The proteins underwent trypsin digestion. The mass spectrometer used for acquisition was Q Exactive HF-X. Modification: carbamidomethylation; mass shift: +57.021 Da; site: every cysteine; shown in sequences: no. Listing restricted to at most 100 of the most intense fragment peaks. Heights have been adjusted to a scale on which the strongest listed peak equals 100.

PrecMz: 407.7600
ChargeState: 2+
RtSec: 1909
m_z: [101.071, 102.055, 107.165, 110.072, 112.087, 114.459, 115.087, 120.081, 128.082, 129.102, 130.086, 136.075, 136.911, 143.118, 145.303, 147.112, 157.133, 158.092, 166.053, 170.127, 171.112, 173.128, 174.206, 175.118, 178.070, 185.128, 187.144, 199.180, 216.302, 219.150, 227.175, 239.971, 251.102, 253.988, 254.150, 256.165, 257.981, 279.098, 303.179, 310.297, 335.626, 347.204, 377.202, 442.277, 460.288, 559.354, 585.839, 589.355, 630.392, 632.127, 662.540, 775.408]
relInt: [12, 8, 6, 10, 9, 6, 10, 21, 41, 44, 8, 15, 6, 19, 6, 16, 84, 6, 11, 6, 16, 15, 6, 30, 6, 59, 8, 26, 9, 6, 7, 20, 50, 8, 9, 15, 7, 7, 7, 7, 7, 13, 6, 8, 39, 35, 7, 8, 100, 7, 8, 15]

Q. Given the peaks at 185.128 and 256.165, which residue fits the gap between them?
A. It works out to 71.037, which fits alanine (A) (residue mass 71.037).

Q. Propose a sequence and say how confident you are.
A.
  ALAVLTAR (prob. 98%)

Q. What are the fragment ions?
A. {"630.392": "y6", "157.133": "a2", "185.128": "b2", "460.288": "y4", "559.354": "y5", "175.118": "y1", "143.118": "int AV-CO", "171.112": "int AV", "256.165": "b3", "347.204": "y3", "112.087": "R-NH3 immonium", "442.277": "y4-H2O", "158.092": "y1-NH3"}

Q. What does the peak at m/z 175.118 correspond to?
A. mz=175.118; ion=y1; description=the last residue (R), charge 1+

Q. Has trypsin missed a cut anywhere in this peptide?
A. None were missed.

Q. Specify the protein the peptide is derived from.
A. Phosphoribosylformylglycinamidine cyclo-ligase (purM, I6Y4V6, Mycobacterium tuberculosis), residues 328 to 335.

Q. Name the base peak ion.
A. Assignment for m/z 630.392: y6, i.e. the last 6 residues (AVLTAR), charge 1+.